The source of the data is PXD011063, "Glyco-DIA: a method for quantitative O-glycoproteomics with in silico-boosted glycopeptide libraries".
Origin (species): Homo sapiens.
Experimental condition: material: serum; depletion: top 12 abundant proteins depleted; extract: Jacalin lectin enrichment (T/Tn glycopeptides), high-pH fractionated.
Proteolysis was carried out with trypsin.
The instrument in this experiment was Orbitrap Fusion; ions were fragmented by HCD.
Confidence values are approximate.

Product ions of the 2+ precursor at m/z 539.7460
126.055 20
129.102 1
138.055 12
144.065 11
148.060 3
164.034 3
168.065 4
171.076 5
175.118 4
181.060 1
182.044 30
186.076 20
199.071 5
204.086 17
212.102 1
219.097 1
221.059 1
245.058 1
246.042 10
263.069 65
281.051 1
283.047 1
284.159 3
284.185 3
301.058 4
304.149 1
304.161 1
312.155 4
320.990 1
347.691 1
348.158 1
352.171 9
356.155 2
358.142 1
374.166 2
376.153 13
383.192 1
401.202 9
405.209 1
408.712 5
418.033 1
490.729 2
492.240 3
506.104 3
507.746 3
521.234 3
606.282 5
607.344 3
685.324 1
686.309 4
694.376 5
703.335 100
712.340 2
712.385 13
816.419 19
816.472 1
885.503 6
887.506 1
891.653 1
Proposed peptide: DM(+15.99)LPNSTER
Confidence in the match: 99%
Elemental formula: C42H71N13O18S
Monoisotopic mass: 1077.4761 Da
Intensity explained: 54%
Bonds covered: 7 of 8
Neutral mass: 1077.477 Da
Fragment matches: 703.335 y6, 263.069 b2, 816.419 y7, 376.153 b3, 352.171 y6²⁺, 408.712 y7²⁺, 606.282 y5, 199.071 b2-CH4SO, 175.118 y1, 686.309 y6-NH3, 312.155 b3-CH4SO, 507.746 precursor-CH4SO²⁺, 492.240 y4, 685.324 y6-H2O, 245.058 b2-H2O, 358.142 b3-H2O, 348.158 a3, 304.161 y2, 405.209 y3, 212.102 internal-PN